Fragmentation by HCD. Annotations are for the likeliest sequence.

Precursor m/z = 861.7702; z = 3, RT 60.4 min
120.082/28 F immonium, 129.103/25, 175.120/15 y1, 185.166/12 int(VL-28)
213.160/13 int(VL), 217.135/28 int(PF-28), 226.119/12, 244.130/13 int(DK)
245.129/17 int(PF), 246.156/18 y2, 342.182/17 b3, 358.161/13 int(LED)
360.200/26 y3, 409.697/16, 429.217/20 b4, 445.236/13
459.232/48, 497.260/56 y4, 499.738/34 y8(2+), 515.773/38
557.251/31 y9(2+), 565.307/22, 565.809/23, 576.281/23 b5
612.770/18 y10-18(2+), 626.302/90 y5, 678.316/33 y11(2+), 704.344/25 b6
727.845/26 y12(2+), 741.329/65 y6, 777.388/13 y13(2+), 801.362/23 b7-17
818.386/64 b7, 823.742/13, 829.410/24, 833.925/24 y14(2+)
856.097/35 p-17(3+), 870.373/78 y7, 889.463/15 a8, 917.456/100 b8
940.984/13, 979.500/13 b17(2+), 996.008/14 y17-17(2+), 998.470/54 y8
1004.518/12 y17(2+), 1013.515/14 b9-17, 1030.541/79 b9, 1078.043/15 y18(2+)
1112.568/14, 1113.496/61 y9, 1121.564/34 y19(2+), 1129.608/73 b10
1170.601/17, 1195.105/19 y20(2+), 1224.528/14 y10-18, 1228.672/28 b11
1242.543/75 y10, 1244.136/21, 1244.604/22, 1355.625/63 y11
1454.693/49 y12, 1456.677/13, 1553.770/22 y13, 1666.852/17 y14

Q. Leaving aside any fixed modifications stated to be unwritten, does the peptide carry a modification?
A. No reportable modification.

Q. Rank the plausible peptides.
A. PPFSFQNVLVVLEDKEDEHNAR
Confidence: 99%
Alternative assignments: nothing close